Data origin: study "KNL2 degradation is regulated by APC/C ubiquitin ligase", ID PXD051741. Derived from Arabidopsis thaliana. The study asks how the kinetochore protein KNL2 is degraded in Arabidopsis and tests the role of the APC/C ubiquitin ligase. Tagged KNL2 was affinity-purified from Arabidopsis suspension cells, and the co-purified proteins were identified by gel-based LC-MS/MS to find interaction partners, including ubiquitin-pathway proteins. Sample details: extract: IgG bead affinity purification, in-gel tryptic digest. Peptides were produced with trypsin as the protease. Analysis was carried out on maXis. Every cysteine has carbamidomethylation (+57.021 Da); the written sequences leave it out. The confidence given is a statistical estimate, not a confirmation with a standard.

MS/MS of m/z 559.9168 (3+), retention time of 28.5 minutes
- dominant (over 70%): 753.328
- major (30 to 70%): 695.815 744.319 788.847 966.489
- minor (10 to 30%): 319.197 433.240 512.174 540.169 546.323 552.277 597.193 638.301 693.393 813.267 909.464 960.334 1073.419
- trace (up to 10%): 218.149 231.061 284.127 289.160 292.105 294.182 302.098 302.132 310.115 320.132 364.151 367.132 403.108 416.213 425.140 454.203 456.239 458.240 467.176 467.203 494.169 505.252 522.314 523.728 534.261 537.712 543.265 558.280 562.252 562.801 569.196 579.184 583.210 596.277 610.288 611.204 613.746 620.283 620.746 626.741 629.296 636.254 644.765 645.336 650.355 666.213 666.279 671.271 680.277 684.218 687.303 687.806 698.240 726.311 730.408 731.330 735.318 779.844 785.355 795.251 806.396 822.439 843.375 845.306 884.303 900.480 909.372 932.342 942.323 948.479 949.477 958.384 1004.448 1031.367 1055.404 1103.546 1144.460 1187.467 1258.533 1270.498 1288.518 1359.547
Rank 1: TAN[Deamidated]DGDHGSEFLNTAK 99%
Modified residues: deamidation on N3; Molecular formula: C69H104N20O29; Monoisotopic mass: 1676.7278 Da; Precursor error: +0.5 ppm; Explained intensity: 60%; Bond coverage: 13 of 15; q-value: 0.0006
Marked peaks: 753.33 y14++; 966.49 y9; 788.85 y15++; 744.32 y14-H2O++; 695.82 y13++; 638.30 y12++; 552.28 y10++; 433.24 y4; 319.20 y3; 546.32 y5; 693.39 y6; 909.46 y8; 779.84 y15-H2O++; 822.44 y7; 1103.55 y10; 218.15 y2; 629.30 y12-H2O++; 310.12 internal-GDH; 671.27 b13-H2O++; 416.21 y4-NH3; 687.81 y13-NH3++ isotope; 1359.55 b13; 425.14 internal-DGDH; 231.06 internal-N[Deamidated]D; 403.11 internal-N[Deamidated]DGD; 687.30 y13-NH3++; 302.10 internal-AN[Deamidated]D; 364.15 internal-SEF; 680.28 b13++; 948.48 y9-H2O